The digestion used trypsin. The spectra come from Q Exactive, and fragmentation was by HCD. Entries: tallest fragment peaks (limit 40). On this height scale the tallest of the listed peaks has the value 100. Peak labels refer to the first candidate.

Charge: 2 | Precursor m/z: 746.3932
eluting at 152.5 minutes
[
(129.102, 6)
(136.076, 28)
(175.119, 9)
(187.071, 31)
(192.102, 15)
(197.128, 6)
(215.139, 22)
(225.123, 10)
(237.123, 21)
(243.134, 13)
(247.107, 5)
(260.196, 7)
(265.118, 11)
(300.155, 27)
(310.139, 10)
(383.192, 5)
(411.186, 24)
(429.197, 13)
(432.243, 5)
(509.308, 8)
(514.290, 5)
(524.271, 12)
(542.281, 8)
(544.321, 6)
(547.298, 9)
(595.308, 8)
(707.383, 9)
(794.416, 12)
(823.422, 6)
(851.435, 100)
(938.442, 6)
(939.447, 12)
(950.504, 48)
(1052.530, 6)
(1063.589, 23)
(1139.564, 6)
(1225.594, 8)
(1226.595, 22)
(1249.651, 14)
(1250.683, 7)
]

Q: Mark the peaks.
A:
175.119,y1+ +R
544.321,y4+ +QQL
707.383,y5+ +Y
794.416,y6+ +S
851.435,y7+ +G
950.504,y8+ +V
1063.589,y9+ +L
1249.651,y11+ +GE
243.134,b2+ +EL
300.155,b3+ +G
429.197,b4+ +E
542.281,b5+ +L
225.123,b2-H2O+
411.186,b4-H2O+
524.271,b5-H2O+
215.139,a2+
514.290,a5+
187.071,int GE
136.076,immonium Y

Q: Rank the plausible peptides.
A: ELGELVGSYQQLR, almost certain
Probable second peptide in the scan: YTSSLDEVYGDLK (2+, m/z 745.36): y2+ 260.196, b2+ 265.118, y4+ 432.243, y5+ 595.308, y7+ 823.422, y8+ 938.442, y11+ 1225.594